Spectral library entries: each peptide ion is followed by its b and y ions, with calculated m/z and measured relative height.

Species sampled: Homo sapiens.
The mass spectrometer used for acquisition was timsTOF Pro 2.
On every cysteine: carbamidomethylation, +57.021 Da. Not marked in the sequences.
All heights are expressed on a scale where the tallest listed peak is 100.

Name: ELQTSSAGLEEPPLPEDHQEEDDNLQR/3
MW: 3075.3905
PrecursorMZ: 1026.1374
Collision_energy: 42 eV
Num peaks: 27
371.193 19 b3+
472.240 34 b4+
559.272 28 b5+
645.331 21 y5+
646.304 24 b6+
717.341 45 b7+
760.358 40 y6+
774.363 25 b8+
812.845 44 y13++
869.387 17 y14++
887.447 28 b9+
917.914 30 y15++
966.440 30 y16++
1016.490 26 b10+
1018.444 30 y8+
1030.961 23 y17++
1095.483 100 y18++
1145.532 16 b11+
1152.025 22 y19++
1159.027 25 b21++
1180.536 20 y20++
1216.054 16 y21++
1216.540 16 b22++
1259.570 39 y22++
1303.086 26 y23++
1353.610 14 y24++
1452.722 18 b14+

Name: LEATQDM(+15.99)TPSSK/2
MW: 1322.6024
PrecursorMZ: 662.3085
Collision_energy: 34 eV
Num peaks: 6
418.230 74 y4+
543.277 100 b5+
781.340 41 y7+
909.398 9 y8+
1010.446 38 y9+
1081.483 43 y10+

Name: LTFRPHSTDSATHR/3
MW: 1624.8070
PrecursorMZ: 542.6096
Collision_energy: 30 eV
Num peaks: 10
528.267 91 b9++
554.760 66 y10++
571.295 87 y5+
632.811 81 y11++
686.322 90 y6+
706.345 100 y12++
752.420 10 b6+
756.869 69 y13++
787.369 63 y7+
874.401 54 y8+

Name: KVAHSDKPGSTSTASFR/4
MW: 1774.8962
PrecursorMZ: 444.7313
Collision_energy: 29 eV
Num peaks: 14
262.153 23 b5++
322.187 4 y2+
409.219 19 y3+
436.267 29 b4+
480.257 100 y4+
504.267 38 b10++
581.304 48 y5+
598.307 33 b12++
638.326 27 b6+
668.336 28 y6+
766.421 47 b7+
769.384 19 y7+
1010.490 19 y10+
1108.575 12 b11+

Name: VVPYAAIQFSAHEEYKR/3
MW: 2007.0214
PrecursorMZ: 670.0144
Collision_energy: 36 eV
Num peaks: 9
466.277 45 y3+
583.783 60 y9++
704.354 100 y11++
739.873 57 y12++
775.392 49 y13++
856.923 49 y14++
905.450 59 y15++
932.458 21 y7+
1019.490 14 y8+

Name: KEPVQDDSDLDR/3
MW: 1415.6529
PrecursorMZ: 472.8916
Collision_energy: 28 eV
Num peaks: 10
403.230 43 y3+
454.266 47 b4+
518.257 30 y4+
580.265 20 y10++
605.289 55 y5+
697.352 26 b6+
720.316 34 y6+
812.378 15 b7+
835.343 100 y7+
1062.470 37 y9+

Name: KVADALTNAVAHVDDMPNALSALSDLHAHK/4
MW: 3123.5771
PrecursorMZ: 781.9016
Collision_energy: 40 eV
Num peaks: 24
404.209 40 y7++
460.751 30 y8++
485.272 27 b5+
492.268 24 y4+
539.786 43 y10++
596.328 44 y11++
605.352 24 y5+
645.862 26 b13++
699.404 6 b7+
703.375 23 b14++
760.889 49 b15++
807.411 22 y7+
813.446 30 b8+
826.409 100 b16++
884.484 19 b9+
920.495 26 y8+
931.957 31 b18++
967.475 58 y18++
991.532 31 y9+
1024.017 37 b20++
1054.589 22 b11+
1078.564 9 y10+
1260.624 34 b25++
1290.716 17 b13+

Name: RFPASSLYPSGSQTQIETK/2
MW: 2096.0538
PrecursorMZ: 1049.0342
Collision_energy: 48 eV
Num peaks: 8
248.160 99 y2+
490.287 100 y4+
618.346 60 y5+
719.393 48 y6+
759.415 71 b7+
934.484 68 y8+
1078.537 37 y10+
1175.590 44 y11+

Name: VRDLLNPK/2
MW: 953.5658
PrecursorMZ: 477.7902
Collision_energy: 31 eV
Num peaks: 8
244.166 77 y2+
256.177 100 b2+
358.208 89 y3+
371.204 54 b3+
484.288 65 b4+
597.372 57 b5+
699.404 36 y6+
711.415 77 b6+

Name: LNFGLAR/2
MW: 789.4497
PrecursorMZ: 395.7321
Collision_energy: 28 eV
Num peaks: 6
359.240 22 y3+
375.203 17 b3+
416.262 43 y4+
432.224 27 b4+
563.330 100 y5+
677.373 76 y6+

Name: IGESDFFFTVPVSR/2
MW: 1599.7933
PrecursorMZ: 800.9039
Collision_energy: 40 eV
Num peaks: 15
387.187 44 b4+
458.272 94 y4+
502.214 39 b5+
557.341 64 y5+
649.283 100 b6+
658.388 54 y6+
796.351 23 b7+
805.457 43 y7+
943.420 47 b8+
952.525 29 y8+
1044.467 44 b9+
1099.594 17 y9+
1214.620 7 y10+
1301.652 23 y11+
1487.717 34 y13+

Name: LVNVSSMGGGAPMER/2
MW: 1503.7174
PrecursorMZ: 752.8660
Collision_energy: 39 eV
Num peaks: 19
327.203 80 b3+
426.271 42 b4+
513.303 48 b5+
532.255 47 y4+
600.335 66 b6+
603.292 37 y5+
660.313 42 y6+
717.335 49 y7+
731.376 52 b7+
774.356 49 y8+
845.419 65 b9+
905.397 47 y9+
973.477 35 b11+
992.429 98 y10+
1079.461 100 y11+
1178.529 21 y12+
1201.570 17 b13+
1292.572 43 y13+
1391.641 25 y14+